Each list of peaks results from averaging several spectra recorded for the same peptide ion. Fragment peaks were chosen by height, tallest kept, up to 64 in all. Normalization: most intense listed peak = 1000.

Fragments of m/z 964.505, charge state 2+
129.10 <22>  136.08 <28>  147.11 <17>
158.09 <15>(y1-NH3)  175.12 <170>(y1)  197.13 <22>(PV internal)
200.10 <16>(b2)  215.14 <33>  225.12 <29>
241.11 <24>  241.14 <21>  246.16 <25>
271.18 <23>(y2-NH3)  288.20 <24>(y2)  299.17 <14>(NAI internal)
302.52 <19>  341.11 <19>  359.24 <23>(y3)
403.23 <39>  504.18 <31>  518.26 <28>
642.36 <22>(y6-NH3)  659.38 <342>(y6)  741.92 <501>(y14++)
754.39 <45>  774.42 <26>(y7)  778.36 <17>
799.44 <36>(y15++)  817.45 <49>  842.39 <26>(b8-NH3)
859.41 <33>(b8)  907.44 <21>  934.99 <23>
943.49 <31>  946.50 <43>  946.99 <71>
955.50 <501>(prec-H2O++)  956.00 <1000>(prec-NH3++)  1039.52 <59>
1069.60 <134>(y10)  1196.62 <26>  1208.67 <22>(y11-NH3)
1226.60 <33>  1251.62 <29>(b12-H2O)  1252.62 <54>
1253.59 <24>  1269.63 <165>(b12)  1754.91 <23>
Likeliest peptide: QAMDSGLRPVVDSVNAIR, almost certain, 99%
Modifications: none
Theoretical neutral mass: 1926.9945 Da
Intensity explained: 79%

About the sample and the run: The sample under study is from Escherichia coli. Fragmentation type: HCD.